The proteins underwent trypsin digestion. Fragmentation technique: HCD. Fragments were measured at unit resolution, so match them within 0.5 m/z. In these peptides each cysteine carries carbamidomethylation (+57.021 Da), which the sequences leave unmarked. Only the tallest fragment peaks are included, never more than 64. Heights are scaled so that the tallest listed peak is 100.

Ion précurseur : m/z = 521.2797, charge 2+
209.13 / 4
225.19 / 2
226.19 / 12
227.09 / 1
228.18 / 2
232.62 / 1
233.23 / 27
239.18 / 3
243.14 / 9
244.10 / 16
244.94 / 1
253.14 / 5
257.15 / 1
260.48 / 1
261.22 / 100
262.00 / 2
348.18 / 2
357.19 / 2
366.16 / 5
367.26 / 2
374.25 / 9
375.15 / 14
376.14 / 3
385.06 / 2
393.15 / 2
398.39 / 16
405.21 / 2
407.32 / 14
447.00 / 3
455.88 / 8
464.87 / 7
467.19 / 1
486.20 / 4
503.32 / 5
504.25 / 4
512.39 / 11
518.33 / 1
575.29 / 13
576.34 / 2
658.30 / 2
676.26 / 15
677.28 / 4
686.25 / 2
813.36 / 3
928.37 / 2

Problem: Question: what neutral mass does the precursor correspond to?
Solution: 1040.545 Da, the result of (m/z minus 1.00728) times 2.

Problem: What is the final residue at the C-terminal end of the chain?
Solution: Arginine, R.

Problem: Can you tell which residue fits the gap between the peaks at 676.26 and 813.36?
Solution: The gap amounts to 137.10; the matching residue is histidine (H) at residue mass 137.06.

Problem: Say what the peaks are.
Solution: 405.21 -> y3; 575.29 -> y5; 676.26 -> y6; 813.36 -> y7; 407.32 -> y7++; 464.87 -> y8++; 366.16 -> b3; 467.19 -> b4; 398.39 -> y7-H2O++; 512.39 -> parent-H2O++; 576.34 -> y5 isotope; 677.28 -> y6 isotope

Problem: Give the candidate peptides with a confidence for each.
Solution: IDHTGIMVR
Posterior probability: 99%

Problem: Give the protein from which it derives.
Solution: Uncharacterized protein YwbC (ywbC, P39586), residues 5 to 13.